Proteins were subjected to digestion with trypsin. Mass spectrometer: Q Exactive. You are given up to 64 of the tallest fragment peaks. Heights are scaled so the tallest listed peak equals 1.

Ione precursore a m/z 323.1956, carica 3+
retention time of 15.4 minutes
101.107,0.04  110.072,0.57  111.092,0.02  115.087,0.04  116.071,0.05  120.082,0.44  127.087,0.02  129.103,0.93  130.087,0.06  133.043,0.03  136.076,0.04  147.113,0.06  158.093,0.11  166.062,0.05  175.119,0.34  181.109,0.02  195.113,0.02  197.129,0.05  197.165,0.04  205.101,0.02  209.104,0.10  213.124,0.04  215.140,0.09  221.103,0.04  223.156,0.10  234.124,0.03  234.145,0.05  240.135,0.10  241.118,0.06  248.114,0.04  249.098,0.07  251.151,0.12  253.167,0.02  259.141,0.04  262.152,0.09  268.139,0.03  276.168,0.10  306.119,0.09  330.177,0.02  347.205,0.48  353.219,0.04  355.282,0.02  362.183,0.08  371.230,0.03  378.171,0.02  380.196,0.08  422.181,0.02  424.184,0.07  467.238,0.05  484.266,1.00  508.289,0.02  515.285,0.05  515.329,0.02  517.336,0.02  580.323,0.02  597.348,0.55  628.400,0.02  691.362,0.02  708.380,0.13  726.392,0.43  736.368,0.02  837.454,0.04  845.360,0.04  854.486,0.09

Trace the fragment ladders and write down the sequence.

The precursor m/z of 323.1956 at charge 3+ translates to a neutral mass of 966.565 Da.

y ions read from the C-terminal end; the starting point is water plus a proton (19.018):
y1 175.119: +156.101 = R
y2 276.168: +101.049 = T
y3 347.205: +71.037 = A
y4 484.266: +137.061 = H
y5 597.348: +113.082 = L/I
y6 726.392: +129.044 = E
y7 854.486: +128.094 = K
Mass difference, last y ion to MH+: 113.09 = L/I

So the match is IKELHATR, and its mass works out to 966.561 Da. The mass differences alone cannot distinguish L from I.

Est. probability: 0.99
Fragment annotation:
175.119  y1
276.168  y2
347.205  y3
484.266  y4
597.348  y5
726.392  y6
854.486  y7
371.230  b3
158.093  y1-17
259.141  y2-17
330.177  y3-17
467.238  y4-17
234.124  y4-17^2
580.323  y5-17
708.380  y6-18
837.454  y7-17
353.219  b3-18
234.145  b4-17^2
181.109  internal HA-28
209.104  internal HA
223.156  internal LH-28
251.151  internal LH
362.183  internal ELH-18
380.196  internal ELH
508.289  internal KELH
101.107  imm K
110.072  imm H